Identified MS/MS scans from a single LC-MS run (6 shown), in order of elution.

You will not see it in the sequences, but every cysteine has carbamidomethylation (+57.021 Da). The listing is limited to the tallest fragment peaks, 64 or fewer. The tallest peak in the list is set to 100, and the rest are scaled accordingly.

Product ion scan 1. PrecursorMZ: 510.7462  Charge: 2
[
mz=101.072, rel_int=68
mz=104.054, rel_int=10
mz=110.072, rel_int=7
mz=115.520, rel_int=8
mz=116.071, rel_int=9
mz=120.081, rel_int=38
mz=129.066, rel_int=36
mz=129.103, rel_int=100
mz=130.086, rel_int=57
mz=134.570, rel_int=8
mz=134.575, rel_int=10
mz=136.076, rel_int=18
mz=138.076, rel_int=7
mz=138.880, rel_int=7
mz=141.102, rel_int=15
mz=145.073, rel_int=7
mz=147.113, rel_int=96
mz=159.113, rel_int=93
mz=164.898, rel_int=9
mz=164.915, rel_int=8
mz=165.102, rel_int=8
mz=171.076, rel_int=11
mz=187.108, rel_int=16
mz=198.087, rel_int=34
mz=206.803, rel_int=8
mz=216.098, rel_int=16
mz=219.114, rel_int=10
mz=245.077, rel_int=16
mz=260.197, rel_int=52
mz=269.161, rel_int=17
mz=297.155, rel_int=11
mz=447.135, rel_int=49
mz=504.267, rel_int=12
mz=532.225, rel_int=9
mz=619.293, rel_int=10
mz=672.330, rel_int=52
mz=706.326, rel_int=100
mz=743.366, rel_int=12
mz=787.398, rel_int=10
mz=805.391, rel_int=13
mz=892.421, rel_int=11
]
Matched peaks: y1 +K = 147.11 | y2 +L = 260.20 | y4 +ED = 504.27 | y5 +D = 619.29 | y6 +S = 706.33 | y7 +V = 805.39 | y8 +S = 892.42 | b2 +GA = 129.07 | b3 +S = 216.10 | y1-H2O = 129.10 | y1-NH3 = 130.09 | b3-H2O = 198.09 | b4-H2O = 297.16 | a2 = 101.07 | int. SV-CO = 159.11 | int. SV = 187.11 | int. DE = 245.08 | int. SDED = 447.14
Best match: GASVSDEDLK (firm, 99%)
Calculated monoisotopic mass: 1019.4771 Da
Precursor error: +0.7 ppm
Taxon: Mus musculus
Precursor neutral mass: 1019.478 Da
Stretches of unproven order: G1-A2, E7-D8

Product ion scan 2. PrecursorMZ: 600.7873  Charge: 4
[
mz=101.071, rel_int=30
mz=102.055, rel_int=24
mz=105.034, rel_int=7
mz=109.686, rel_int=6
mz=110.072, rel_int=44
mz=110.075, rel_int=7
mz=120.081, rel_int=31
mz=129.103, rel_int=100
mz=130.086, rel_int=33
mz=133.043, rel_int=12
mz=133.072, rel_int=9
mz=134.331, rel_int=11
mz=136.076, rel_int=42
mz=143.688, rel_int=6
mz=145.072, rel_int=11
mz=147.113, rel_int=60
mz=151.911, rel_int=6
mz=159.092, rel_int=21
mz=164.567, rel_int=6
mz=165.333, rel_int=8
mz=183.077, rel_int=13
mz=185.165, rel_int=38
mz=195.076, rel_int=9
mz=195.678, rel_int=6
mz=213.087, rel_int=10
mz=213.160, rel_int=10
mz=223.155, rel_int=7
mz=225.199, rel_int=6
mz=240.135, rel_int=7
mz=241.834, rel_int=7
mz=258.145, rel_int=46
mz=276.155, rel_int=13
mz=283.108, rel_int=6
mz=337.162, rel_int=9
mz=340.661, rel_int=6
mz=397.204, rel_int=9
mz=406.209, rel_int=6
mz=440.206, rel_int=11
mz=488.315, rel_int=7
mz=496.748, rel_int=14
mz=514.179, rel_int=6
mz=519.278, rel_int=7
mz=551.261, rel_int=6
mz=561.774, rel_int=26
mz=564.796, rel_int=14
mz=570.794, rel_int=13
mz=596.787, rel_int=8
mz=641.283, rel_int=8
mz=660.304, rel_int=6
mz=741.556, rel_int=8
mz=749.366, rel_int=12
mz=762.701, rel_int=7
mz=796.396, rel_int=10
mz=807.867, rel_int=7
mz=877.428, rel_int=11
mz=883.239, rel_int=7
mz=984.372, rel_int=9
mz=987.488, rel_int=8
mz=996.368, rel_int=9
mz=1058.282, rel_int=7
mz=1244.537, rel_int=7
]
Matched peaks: y1 +K = 147.11 | y2 +E = 276.16 | y4 +KD = 519.28 | y6 +TE = 749.37 | y7 +Q = 877.43 | b3 +AQH = 337.16 | b7++ = 440.21 | b8++ +L = 496.75 | b10++ +EC = 641.28 | y1-H2O = 129.10 | y1-NH3 = 130.09 | y2-H2O = 258.15 | b2-NH3 = 183.08 | Imm-Q = 101.07 | Imm-E = 102.06 | Imm-H = 110.07 | Imm-C(cam) = 133.04
Best match: AQHEREQLECQLQTEKDEK picked at isotope +1 (firm, 99%)
Calculated monoisotopic mass: 2398.1183 Da
Taxon: Mus musculus
Precursor neutral mass: 2399.120 Da (M+1 peak)
Stretches of unproven order: A1-H3, E4-Q7, E9-C10, Q11-L12, T14-E15, K16-D17

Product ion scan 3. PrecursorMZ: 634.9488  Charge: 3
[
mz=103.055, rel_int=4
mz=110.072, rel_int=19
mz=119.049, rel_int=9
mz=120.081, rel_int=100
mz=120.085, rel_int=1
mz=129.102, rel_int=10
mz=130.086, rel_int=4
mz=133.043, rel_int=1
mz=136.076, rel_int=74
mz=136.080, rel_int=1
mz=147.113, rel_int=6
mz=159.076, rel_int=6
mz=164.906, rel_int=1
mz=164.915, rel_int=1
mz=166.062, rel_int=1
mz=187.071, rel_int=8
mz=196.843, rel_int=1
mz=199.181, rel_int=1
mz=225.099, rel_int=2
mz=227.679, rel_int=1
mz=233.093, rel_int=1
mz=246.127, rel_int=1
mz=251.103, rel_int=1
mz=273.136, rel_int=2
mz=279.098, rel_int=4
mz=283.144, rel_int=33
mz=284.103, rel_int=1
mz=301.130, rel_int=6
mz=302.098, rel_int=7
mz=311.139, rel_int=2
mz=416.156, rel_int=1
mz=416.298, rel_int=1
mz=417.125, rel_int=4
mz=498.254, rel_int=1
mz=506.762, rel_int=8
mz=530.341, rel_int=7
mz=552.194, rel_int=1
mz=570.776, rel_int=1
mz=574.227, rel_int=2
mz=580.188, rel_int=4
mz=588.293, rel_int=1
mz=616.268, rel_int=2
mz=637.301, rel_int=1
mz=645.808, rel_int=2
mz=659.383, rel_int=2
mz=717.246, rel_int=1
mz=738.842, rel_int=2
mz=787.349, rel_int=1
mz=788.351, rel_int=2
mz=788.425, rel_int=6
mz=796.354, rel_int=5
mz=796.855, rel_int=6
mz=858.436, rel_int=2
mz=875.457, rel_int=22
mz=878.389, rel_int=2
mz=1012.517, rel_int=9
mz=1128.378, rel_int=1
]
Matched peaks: y1 +K = 147.11 | y3 +RI = 416.30 | y4 +N = 530.34 | y5 +E = 659.38 | y6 +E = 788.43 | y7 +S = 875.46 | y8 +H = 1012.52 | y8++ = 506.76 | y9++ +Y = 588.29 | y10++ +D = 645.81 | y12++ +AD = 738.84 | y13++ +D = 796.35 | b2 +FY = 311.14 | y1-H2O = 129.10 | y1-NH3 = 130.09 | y7-NH3 = 858.44 | y8-NH3++ = 498.25 | y13-H2O++ = 787.35 | a2 = 283.14 | int. DA-CO = 159.08 | int. DA = 187.07 | int. HS = 225.10 | int. YD-CO = 251.10 | int. YH-CO = 273.14 | int. YD = 279.10 | int. YH = 301.13 | int. DAD = 302.10 | int. DYH = 416.16 | int. DADD = 417.13 | Imm-H = 110.07 | Imm-F = 120.08 | Imm-Y = 136.08 | y13++ M+1 = 796.86
Best match: FYDADDYHSEENRIK picked at isotope +1 (firm, 99%)
Calculated monoisotopic mass: 1900.8228 Da
Taxon: Mus musculus
Precursor neutral mass: 1901.825 Da (M+1 peak)
Stretches of unproven order: F1-Y2, A4-D5, R13-I14

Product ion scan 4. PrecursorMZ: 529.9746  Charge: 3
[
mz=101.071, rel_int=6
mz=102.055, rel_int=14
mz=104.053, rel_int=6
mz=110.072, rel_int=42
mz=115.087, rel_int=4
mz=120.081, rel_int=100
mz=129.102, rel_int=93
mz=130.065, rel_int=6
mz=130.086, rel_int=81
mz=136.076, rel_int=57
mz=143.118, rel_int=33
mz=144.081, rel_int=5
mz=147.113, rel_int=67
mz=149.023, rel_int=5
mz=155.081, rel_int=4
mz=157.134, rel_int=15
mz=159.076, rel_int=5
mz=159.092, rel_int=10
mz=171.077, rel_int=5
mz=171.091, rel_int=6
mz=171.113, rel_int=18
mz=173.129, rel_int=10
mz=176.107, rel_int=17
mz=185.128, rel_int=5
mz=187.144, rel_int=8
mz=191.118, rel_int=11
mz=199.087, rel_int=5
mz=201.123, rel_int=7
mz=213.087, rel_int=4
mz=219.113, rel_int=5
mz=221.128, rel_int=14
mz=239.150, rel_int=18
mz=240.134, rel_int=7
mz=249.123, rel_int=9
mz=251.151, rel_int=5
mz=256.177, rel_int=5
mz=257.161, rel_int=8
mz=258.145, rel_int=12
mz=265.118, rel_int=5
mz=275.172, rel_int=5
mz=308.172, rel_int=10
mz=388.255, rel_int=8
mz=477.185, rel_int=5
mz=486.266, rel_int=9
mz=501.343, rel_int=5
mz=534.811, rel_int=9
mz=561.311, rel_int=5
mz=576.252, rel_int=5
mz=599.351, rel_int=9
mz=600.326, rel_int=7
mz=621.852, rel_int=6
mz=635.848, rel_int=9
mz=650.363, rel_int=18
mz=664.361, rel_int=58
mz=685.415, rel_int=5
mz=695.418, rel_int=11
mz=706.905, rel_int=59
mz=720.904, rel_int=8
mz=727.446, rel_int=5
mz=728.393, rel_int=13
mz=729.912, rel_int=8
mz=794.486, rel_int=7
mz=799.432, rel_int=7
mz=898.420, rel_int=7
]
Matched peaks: y1 +K = 147.11 | y4 +AGI = 388.26 | b2 +VR = 256.18 | b4 +ET = 486.27 | b5 +I = 599.35 | b6 +E = 728.39 | b7 +A = 799.43 | b9++ +LR = 534.81 | b10++ +M = 600.33 | b11++ +A = 635.85 | b12++ +G = 664.36 | b13++ +I = 720.90 | y1-H2O = 129.10 | y1-NH3 = 130.09 | b2-NH3 = 239.15 | b2-NH3++ = 120.08 | Imm-E = 102.06 | Imm-M = 104.05
Best match: VRETIEALRMAGIK picked at isotope +1 (firm, 99%)
Calculated monoisotopic mass: 1585.8974 Da
Taxon: Mus musculus
Precursor neutral mass: 1586.902 Da (M+1 peak)
Stretches of unproven order: V1-R2, E3-T4, L8-R9

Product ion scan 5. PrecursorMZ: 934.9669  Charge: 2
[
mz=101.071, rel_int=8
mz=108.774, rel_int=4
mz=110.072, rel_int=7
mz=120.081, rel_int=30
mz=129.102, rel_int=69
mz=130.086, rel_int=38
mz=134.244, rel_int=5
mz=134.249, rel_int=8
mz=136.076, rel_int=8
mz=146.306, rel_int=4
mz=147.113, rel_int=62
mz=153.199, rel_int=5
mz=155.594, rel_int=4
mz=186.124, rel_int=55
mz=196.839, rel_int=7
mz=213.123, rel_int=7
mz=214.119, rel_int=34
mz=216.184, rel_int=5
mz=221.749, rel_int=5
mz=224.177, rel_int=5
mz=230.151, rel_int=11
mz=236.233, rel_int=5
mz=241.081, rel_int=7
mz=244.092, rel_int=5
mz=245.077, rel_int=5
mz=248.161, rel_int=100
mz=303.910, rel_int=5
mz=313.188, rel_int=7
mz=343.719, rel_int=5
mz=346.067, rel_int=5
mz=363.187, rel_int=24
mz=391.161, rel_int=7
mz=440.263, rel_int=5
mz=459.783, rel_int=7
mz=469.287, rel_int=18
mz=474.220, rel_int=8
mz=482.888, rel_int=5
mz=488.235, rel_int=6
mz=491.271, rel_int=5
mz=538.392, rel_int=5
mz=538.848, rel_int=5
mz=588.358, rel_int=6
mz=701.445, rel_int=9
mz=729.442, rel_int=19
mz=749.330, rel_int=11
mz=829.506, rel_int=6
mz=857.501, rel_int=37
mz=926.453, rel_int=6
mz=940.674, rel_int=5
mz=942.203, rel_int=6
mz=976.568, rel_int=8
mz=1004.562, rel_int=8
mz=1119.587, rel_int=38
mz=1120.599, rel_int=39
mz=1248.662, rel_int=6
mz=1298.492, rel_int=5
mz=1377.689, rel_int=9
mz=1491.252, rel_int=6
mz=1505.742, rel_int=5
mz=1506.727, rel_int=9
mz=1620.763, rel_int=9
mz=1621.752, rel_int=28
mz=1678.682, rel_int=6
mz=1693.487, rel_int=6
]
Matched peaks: y1 +K = 147.11 | y2 +T = 248.16 | y3 +D = 363.19 | y6 +QEE = 749.33 | b2 +NV = 214.12 | b3 +V = 313.19 | b4 +R = 469.29 | b6 +FI = 729.44 | b7 +Q = 857.50 | b8 +F = 1004.56 | b9 +D = 1119.59 | b12 +QEE = 1505.74 | b13 +D = 1620.76 | y1-H2O = 129.10 | y1-NH3 = 130.09 | y2-H2O = 230.15 | y4-H2O = 474.22 | a2 = 186.12 | a6 = 701.45 | a7 = 829.51 | a8 = 976.57 | int. DQ = 244.09 | int. ED = 245.08 | int. QFD = 391.16 | Imm-Q = 101.07 | Imm-F = 120.08 | b9 M+1 = 1120.60
Best match: NVVRFIQFDQEEDTK picked at isotope +1 (firm, 99%)
Calculated monoisotopic mass: 1866.9112 Da
Taxon: Mus musculus
Precursor neutral mass: 1867.919 Da (M+1 peak)
Stretches of unproven order: N1-V2, F5-I6, Q10-E12

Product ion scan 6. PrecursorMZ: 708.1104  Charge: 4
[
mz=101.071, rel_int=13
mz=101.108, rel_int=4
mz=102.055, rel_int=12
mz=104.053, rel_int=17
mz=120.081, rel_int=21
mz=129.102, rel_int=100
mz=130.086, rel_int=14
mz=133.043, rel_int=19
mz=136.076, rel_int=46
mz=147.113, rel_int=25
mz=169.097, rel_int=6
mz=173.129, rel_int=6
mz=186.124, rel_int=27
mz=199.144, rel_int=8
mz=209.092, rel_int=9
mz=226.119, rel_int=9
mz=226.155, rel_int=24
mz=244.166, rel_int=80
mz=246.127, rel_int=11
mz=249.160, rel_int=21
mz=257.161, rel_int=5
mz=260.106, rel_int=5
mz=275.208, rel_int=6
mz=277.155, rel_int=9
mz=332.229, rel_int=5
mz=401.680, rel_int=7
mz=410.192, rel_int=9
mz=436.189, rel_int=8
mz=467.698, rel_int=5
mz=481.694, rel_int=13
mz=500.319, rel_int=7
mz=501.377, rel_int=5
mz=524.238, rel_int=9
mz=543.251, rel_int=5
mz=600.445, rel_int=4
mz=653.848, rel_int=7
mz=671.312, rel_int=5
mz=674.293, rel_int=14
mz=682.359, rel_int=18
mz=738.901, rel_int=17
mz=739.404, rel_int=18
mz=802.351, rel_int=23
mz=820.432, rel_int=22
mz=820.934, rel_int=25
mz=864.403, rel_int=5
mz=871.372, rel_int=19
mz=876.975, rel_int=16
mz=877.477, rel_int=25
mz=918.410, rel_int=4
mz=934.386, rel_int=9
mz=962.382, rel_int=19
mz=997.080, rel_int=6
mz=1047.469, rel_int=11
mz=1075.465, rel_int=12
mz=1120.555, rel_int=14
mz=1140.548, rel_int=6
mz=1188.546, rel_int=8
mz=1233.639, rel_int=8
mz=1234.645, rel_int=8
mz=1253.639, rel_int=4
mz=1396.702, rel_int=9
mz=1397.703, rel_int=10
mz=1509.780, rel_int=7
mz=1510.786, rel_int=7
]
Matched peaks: y1 +K = 147.11 | y2 +P = 244.17 | y5 +AGK = 500.32 | y12++ = 653.85 | y13++ +G = 682.36 | y14++ +L = 738.90 | y15++ +Y = 820.43 | y16++ +L = 876.98 | b2 +MQ = 260.11 | b5 +REE = 674.29 | b6 +Q = 802.35 | b6++ = 401.68 | b7 +C = 962.38 | b7++ = 481.69 | b8 +I = 1075.47 | b9 +L = 1188.55 | y1-H2O = 129.10 | y1-NH3 = 130.09 | y2-H2O = 226.16 | a7 = 934.39 | a8 = 1047.47 | int. GK = 186.12 | int. LY-CO = 249.16 | int. AGK = 257.16 | int. LY = 277.16 | int. QREE = 543.25 | Imm-Q = 101.07 | Imm-K = 101.11 | Imm-E = 102.06 | Imm-M = 104.05 | Imm-F = 120.08 | Imm-C(cam) = 133.04 | Imm-Y = 136.08 | y14++ M+1 = 739.40 | y15++ M+1 = 820.93 | y16++ M+1 = 877.48
Best match: MQREEQCILYLGPRYGFGEAGKPK picked at isotope +2 (firm, 99%)
Calculated monoisotopic mass: 2826.3945 Da
Taxon: Mus musculus
Precursor neutral mass: 2828.412 Da (M+2 peak)
Stretches of unproven order: M1-Q2, R3-E5, P13-E19, A20-K22

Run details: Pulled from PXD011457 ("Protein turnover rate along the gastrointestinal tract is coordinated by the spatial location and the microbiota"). Derived from Mus musculus. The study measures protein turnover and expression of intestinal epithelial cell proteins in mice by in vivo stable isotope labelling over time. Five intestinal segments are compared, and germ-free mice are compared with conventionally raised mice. Sample details: fraction: SAX fraction pH 3. Proteolytic enzyme: trypsin. Fragmentation | HCD.